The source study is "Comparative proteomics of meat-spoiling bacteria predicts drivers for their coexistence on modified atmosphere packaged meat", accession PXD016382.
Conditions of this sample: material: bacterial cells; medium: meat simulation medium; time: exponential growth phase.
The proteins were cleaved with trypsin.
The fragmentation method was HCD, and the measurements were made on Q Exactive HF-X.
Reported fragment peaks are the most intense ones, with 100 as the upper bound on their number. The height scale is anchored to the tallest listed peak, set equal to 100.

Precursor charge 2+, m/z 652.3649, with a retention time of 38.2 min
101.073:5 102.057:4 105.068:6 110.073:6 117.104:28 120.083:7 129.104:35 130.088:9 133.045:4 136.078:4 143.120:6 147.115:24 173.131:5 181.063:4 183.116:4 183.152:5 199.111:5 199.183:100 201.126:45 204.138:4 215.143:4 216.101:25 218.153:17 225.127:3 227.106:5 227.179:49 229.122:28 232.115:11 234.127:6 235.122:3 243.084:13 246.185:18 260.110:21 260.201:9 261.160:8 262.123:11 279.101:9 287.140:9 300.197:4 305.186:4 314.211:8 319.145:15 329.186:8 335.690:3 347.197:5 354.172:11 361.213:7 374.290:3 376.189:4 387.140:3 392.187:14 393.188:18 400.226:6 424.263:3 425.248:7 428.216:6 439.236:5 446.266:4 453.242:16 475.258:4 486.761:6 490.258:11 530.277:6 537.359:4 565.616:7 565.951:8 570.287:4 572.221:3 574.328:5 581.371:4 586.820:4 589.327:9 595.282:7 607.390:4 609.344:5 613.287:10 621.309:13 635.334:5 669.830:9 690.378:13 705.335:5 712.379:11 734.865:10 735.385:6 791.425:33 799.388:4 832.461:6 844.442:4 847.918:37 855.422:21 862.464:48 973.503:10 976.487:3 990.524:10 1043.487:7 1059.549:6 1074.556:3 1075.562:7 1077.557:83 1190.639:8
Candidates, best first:
  ILSQATTVEDVK (99%)
PTMs: none
Chemical formula: C56H98N14O21
Calculated mass: 1302.7031 Da
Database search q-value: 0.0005
Peptide ends: one end was not made by the enzyme
Assignments:
- 101.073: Q immonium
- 102.057: E immonium
- 129.104: y1-H2O
- 130.088: y1-NH3
- 147.115: y1
- 173.131: int LS-CO
- 183.116: int LS-H2O
- 199.183: a2
- 201.126: int LS
- 216.101: int SQ
- 227.179: b2
- 229.122: int VE
- 246.185: y2
- 287.140: int SQA
- 314.211: b3
- 329.186: int LSQ
- 361.213: y3
- 400.226: int LSQA
- 424.263: b4-H2O
- 425.248: b4-NH3
- 486.761: y9-H2O²⁺
- 490.258: y4
- 530.277: y10-H2O²⁺
- 586.820: y11-H2O²⁺
- 589.327: y5
- 690.378: y6
- 791.425: y7
- 862.464: y8
- 973.503: y9-NH3
- 990.524: y9
- 1059.549: y10-H2O
- 1077.557: y10
- 1190.639: y11